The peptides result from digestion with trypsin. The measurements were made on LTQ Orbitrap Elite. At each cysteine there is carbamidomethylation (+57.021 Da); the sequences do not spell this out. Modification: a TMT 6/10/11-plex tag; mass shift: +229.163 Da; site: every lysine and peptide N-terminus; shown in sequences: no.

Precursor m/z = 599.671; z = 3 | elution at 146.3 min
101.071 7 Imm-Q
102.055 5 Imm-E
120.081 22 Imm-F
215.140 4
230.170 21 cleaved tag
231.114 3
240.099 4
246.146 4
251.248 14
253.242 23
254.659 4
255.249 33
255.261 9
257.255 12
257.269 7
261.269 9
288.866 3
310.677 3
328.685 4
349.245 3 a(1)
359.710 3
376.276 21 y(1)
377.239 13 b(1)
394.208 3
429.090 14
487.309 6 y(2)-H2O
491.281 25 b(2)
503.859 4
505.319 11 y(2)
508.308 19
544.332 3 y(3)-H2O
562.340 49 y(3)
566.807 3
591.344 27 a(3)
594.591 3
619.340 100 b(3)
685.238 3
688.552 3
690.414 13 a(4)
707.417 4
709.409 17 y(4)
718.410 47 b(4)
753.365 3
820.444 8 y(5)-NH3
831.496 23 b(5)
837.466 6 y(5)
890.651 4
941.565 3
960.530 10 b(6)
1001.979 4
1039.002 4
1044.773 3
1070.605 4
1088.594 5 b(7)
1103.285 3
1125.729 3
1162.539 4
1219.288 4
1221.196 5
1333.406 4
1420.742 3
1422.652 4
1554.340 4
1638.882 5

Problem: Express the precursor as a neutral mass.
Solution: 1795.991 Da, which is the difference m/z − 1.00728 multiplied by 3.

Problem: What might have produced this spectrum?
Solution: FNQVLEQFGEK
Reliability: 99%

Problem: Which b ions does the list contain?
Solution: b1, b2, b3, b4, b5, b6 and b7.

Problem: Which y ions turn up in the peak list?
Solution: y1, y2, y3, y4 and y5.

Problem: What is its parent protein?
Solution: 26S proteasome non-ATPase regulatory subunit 3 (A0A3Q2G0T1), residues 365 to 375; the same sequence is also encoded elsewhere (other genes: 1).